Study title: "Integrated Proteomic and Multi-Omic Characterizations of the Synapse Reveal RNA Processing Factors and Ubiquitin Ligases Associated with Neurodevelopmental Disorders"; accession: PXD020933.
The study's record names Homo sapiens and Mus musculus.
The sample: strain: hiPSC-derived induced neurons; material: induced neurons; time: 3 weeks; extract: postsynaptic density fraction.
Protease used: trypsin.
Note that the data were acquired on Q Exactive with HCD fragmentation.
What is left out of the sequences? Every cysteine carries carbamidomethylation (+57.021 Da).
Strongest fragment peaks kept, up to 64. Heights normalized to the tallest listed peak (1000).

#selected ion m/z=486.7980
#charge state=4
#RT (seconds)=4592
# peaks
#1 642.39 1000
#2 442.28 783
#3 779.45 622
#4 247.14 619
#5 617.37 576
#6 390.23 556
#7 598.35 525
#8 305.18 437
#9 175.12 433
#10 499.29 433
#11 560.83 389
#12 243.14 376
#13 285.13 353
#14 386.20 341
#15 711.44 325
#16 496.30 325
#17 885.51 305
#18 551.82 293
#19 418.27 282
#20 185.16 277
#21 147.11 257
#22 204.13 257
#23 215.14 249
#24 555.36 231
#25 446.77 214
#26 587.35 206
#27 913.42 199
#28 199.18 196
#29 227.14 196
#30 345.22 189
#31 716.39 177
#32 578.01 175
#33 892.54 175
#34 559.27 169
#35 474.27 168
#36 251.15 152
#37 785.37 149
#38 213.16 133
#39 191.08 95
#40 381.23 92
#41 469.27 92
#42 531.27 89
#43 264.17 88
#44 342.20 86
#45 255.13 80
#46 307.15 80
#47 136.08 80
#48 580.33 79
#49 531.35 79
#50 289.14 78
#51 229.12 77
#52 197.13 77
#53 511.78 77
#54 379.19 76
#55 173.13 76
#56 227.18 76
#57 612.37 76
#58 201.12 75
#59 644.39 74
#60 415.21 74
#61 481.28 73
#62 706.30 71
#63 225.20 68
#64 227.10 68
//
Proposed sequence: VIKGAEILEVLHSLPAVR (0.99)
Chemical formula: C89H154N24O24; Theoretical neutral mass: 1943.1568 Da; Error: +3.1 ppm; Share of listed intensity explained: 61%; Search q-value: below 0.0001; Neutral mass: 1943.163 Da; Residues whose order the peaks leave open: V1-I2, K3-E6, A16-V17
Annotated peaks:
173.13 → internal SL-CO
175.12 → y1
185.16 → a2
199.18 → internal IL-CO
201.12 → internal SL
213.16 → b2
215.14 → internal EI-CO
227.18 → internal IL
229.12 → internal EV
243.14 → internal EI
251.15 → internal LH
342.20 → internal LEV
345.22 → y3
381.23 → y7-H2O^2
386.20 → internal KGAE
390.23 → y7^2
442.28 → y4
446.77 → y8^2
496.30 → y9^2
551.82 → y10-H2O^2
555.36 → y5
560.83 → y10^2
578.01 → y16^3
598.35 → b6
617.37 → y11^2
642.39 → y6
711.44 → b7
779.45 → y7
892.54 → y8